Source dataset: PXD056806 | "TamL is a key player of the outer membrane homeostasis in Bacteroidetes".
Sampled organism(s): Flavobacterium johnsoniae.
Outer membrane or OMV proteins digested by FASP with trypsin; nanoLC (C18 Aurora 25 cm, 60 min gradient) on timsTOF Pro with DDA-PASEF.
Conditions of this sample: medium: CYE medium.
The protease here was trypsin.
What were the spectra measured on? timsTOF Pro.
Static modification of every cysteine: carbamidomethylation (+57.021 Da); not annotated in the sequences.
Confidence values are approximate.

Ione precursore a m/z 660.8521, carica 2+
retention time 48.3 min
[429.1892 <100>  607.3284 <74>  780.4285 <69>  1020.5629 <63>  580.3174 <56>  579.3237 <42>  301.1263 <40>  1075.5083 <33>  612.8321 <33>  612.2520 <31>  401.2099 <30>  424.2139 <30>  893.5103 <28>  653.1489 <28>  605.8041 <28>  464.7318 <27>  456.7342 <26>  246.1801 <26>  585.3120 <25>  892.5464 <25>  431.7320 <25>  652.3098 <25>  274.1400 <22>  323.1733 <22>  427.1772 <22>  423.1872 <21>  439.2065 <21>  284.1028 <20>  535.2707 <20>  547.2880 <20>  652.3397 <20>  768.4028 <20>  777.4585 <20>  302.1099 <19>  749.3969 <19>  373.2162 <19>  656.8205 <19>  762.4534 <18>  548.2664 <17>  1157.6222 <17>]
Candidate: YHQIN[Deamidated]SALFVK (75%); or YHQ[Deamidated]INSALFVK (5%)
The fragments leave the site open.
Observed mass: 1319.690 Da
Peak assignments under the best match:
[429.1892 <100>[b3]  607.3284 <74>[none]  780.4285 <69>[none]  1020.5629 <63>[y9]  580.3174 <56>[none]  579.3237 <42>[y10^2]  301.1263 <40>[b2]  1075.5083 <33>[b9]  612.8321 <33>[none]  612.2520 <31>[none]  401.2099 <30>[none]  424.2139 <30>[none]  893.5103 <28>[none]  653.1489 <28>[none]  605.8041 <28>[none]  464.7318 <27>[b8^2]  456.7342 <26>[none]  246.1801 <26>[y2]  585.3120 <25>[none]  892.5464 <25>[none]  431.7320 <25>[none]  652.3098 <25>[none]  274.1400 <22>[none]  323.1733 <22>[none]  427.1772 <22>[none]  423.1872 <21>[none]  439.2065 <21>[none]  284.1028 <20>[none]  535.2707 <20>[none]  547.2880 <20>[none]  652.3397 <20>[prec-NH3^2]  768.4028 <20>[none]  777.4585 <20>[none]  302.1099 <19>[none]  749.3969 <19>[none]  373.2162 <19>[none]  656.8205 <19>[none]  762.4534 <18>[none]  548.2664 <17>[none]  1157.6222 <17>[y10]]